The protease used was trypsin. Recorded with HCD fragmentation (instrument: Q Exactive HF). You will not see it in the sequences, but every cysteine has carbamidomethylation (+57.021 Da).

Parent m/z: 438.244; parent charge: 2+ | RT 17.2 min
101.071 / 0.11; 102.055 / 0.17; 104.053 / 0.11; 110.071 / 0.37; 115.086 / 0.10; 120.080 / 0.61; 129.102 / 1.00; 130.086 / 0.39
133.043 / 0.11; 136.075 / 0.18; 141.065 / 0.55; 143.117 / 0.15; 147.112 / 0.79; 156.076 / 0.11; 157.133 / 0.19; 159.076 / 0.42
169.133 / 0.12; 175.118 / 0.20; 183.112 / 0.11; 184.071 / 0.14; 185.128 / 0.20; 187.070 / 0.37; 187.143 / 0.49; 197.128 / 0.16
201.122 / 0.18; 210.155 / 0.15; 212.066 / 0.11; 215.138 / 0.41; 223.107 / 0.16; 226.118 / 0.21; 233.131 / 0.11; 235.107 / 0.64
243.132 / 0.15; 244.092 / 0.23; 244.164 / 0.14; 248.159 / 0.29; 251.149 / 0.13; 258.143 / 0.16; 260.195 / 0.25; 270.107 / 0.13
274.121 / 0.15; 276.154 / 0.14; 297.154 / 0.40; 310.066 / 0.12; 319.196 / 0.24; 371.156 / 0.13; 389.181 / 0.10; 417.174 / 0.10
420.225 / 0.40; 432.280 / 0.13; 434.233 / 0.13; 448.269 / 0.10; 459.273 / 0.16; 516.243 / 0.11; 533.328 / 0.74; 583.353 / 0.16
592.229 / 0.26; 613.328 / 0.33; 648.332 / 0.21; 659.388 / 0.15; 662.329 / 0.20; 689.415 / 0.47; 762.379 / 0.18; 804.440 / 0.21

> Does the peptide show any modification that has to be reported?
No reportable modification.

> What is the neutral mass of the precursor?
The value is 874.473 Da, the product of (m/z − 1.00728) and 2.

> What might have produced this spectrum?
ADGVTLATK, almost certain, 99%

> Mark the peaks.
147.112  y1
248.159  y2
319.196  y3
432.280  y4
533.328  y5
689.415  y7
804.440  y8
187.070  b2
244.092  b3
129.102  y1-H2O
130.086  y1-NH3
159.076  a2
258.143  int. GVT

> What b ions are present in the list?
b2 and b3.

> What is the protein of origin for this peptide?
Probable caffeoyl-CoA O-methyltransferase 1 (LOC116287643, A0A6P8H3R2, Actinia tenebrosa), residues 256 to 264.